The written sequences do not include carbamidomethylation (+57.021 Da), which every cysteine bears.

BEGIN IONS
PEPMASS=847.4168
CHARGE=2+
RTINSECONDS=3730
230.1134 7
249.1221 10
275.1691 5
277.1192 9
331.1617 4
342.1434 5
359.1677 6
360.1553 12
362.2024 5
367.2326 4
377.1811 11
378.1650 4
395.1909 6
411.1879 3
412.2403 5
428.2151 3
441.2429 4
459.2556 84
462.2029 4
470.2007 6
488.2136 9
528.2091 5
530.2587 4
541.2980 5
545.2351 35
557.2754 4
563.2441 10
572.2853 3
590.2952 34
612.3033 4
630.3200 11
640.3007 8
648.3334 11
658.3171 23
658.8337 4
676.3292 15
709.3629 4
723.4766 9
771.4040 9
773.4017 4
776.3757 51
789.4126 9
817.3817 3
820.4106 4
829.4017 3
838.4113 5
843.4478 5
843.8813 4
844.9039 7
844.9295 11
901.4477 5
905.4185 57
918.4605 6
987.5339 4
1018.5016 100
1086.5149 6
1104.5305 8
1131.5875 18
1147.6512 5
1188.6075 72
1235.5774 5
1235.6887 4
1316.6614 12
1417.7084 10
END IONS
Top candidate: EFTQGILEWMPSGAK (confidence 99%)
Precursor error: +0.5 ppm
Share of listed intensity explained: 81%
Backbone bonds with an ion: 11 of 14
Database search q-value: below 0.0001
Marked peaks: int(TQ) 230.1134; a2 249.1221; y3 275.1691; b2 277.1192; b3-H2O 360.1553; y4 362.2024; int(FTQ) 377.1811; b3 378.1650; y5-H2O 441.2429; y5 459.2556; b4-H2O 488.2136; b5-H2O 545.2351; b5 563.2441; y6-H2O 572.2853; y6 590.2952; a6 648.3334; b6-H2O 658.3171; y12 2+ 658.8337; b6 676.3292; y13 2+ 709.3629; b7-H2O 771.4040; y7 776.3757; b7 789.4126; precursor-H2O 2+ 838.4113; y8 905.4185; b8 918.4605; y9 1018.5016; b9-H2O 1086.5149; b9 1104.5305; y10 1131.5875; y11 1188.6075; b10 1235.5774; y12 1316.6614; y13 1417.7084

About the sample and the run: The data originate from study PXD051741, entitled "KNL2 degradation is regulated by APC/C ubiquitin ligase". Source species: Arabidopsis thaliana. Sample conditions: extract: IgG bead affinity purification, in-gel tryptic digest. Digested with trypsin. What were the spectra measured on? maXis.